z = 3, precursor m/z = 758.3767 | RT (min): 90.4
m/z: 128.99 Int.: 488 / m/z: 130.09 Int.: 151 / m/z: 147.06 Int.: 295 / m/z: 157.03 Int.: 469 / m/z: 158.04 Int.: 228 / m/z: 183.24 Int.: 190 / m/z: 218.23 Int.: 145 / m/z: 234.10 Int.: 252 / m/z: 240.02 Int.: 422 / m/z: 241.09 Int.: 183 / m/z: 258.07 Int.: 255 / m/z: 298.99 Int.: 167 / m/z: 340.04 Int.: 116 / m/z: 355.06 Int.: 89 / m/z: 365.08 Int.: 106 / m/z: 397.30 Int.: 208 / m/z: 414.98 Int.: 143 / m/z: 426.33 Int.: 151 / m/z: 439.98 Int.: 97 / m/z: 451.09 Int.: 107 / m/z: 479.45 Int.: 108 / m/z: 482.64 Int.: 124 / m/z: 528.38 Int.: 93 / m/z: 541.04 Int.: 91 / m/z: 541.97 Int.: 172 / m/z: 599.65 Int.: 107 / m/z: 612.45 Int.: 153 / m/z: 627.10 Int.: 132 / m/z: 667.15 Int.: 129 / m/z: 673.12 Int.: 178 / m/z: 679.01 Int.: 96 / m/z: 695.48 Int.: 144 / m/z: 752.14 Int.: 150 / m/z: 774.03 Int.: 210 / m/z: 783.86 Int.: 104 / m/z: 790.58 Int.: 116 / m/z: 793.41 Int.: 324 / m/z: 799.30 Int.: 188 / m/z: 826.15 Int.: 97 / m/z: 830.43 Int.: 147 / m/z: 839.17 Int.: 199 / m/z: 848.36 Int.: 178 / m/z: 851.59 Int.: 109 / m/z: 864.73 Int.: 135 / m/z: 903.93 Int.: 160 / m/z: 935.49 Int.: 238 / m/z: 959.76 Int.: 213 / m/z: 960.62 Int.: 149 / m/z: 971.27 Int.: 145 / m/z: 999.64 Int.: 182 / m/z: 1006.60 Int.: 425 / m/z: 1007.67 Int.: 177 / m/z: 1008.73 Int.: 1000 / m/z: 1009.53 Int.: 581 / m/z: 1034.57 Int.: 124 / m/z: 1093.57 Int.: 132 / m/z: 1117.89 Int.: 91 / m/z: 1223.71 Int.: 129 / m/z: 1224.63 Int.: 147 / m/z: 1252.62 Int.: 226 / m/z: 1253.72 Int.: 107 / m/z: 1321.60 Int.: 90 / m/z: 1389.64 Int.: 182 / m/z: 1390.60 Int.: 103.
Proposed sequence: EQPLEMGVHSMVAAPLSMFAK - 99%
Modifications: none
Formula: C100H161N25O29S3
Precursor error: +1.3 ppm
Bond coverage: 12 of 20
Source protein: Transcription initiation factor TFIID subunit 2 (Taf2, B9EJX5)
Protein's organism: Mus musculus
Measured neutral mass: 2272.108 Da
Order taken from the database: E1-Q2, M6-V8, S10-M11, P15-M18
Assignments: 1008.73 (y19++); 128.99 (y1-H2O+); 240.02 (b2-H2O+); 793.41 (y7+); 147.06 (y1+); 258.07 (b2+); 935.49 (y9+); 1252.62 (y12+); 397.30 (y7++); 839.17 (y16++); 183.24 (y3++); 999.64 (y19-H2O++); 1389.64 (y13+); 903.93 (y17++); 218.23 (y2+); 695.48 (y13++); 627.10 (y12++); 1034.57 (y10+); 1253.72 (y12+ isotope); 365.08 (y3+); 1390.60 (y13+ isotope); 1321.60 (b12-NH3+); 355.06 (b3+)

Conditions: Organism of origin: Mus musculus. Digestion: trypsin. Peptides were fragmented with HCD and the spectra were recorded on Orbitrap Fusion. Fragment masses are of low resolution, good to about 0.5 m/z.